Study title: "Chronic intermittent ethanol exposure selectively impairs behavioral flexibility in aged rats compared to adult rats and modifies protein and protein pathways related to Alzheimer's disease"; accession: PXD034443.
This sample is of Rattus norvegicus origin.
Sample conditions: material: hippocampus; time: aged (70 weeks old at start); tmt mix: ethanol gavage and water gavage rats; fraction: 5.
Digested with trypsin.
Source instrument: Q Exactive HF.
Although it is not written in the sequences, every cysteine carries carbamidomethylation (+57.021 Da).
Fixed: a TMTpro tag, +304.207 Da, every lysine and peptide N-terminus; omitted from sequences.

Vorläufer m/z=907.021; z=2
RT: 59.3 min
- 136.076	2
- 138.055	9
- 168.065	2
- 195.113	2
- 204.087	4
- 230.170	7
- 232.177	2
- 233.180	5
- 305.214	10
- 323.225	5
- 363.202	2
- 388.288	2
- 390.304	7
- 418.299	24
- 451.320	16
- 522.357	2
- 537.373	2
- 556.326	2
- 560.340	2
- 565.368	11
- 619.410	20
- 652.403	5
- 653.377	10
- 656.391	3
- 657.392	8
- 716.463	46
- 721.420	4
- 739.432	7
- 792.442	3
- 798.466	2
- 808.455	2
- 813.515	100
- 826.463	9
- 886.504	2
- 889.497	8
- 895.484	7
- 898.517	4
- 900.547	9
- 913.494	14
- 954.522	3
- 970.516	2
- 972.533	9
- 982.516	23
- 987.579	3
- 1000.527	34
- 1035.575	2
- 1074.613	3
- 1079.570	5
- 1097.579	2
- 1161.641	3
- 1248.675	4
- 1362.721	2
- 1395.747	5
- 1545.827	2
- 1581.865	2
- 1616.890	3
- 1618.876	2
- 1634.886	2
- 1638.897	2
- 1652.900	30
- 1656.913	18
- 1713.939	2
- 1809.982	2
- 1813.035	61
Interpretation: LFSSSSSPPPAK [99%]
Modified residues: only the fixed ones | Formula: C70[13C]14H135N15[15N]4O24 | Monoisotopic mass: 1812.0278 Da | Intensity explained: 75% | Bonds covered: 11 of 11 | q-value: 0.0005 | Protein match: C-Jun-amino-terminal kinase-interacting protein 3 (Mapk8ip3, E9PSK7) | Protein positions: 565-576 | Organism: Rattus norvegicus | Residues the ladder does not order: none
Annotation: 195.113 int PP; 305.214 whole tag; 363.202 int PPPA; 390.304 a1; 418.299 b1; 451.320 y1; 522.357 y2; 537.373 a2; 565.368 b2; 619.410 y3; 652.403 b3; 716.463 y4; 721.420 b4-18; 739.432 b4; 798.466 a5; 808.455 b5-18; 813.515 y5; 826.463 b5; 895.484 b6-18; 900.547 y6; 913.494 b6; 972.533 a7; 982.516 b7-18; 987.579 y7; 1000.527 b7; 1074.613 y8; 1079.570 b8-18; 1097.579 b8; 1161.641 y9; 1248.675 y10; 1362.721 b11; 1395.747 y11; 1813.035 p